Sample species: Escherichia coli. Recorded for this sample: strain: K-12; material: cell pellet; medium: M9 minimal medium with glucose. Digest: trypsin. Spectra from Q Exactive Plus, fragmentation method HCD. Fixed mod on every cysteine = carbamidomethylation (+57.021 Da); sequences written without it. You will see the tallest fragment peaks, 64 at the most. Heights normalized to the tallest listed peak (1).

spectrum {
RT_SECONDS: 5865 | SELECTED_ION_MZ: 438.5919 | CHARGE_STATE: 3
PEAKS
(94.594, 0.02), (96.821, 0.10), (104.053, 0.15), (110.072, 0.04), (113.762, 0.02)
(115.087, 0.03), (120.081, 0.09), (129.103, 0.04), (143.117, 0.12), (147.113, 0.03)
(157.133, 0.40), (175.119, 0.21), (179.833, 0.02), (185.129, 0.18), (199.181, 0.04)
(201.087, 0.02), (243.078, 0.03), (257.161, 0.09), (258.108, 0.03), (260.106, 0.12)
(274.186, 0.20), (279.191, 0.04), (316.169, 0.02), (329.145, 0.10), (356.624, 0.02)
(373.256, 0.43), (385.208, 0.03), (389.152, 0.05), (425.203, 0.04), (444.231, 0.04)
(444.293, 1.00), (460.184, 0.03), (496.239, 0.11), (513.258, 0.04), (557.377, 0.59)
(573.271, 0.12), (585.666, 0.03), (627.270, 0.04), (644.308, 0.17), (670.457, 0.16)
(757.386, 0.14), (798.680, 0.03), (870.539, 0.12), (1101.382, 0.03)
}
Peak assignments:
- y1 +R, 175.119
- y2 +V, 274.186
- y3 +V, 373.256
- y4 +A, 444.293
- y5 +L, 557.377
- y5²⁺, 279.191
- y6 +L, 670.457
- y8 +EA, 870.539
- b2 +AL, 185.129
- b3 +M, 316.169
- b4 +Q, 444.231
- b5 +E, 573.271
- b6 +A, 644.308
- b7 +L, 757.386
- y2-NH3, 257.161
- a2, 157.133
- internal EA, 201.087
- internal QE, 258.108
- internal MQ, 260.106
- internal QEA, 329.145
- internal MQE, 389.152
- internal MQEA, 460.184
- imm. M, 104.053
Candidate peptides:
* ALMQEALLAVVR [0.99]
Modified residues: none
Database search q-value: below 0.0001
Organism: Escherichia coli
Order not shown by the fragments: A1-L2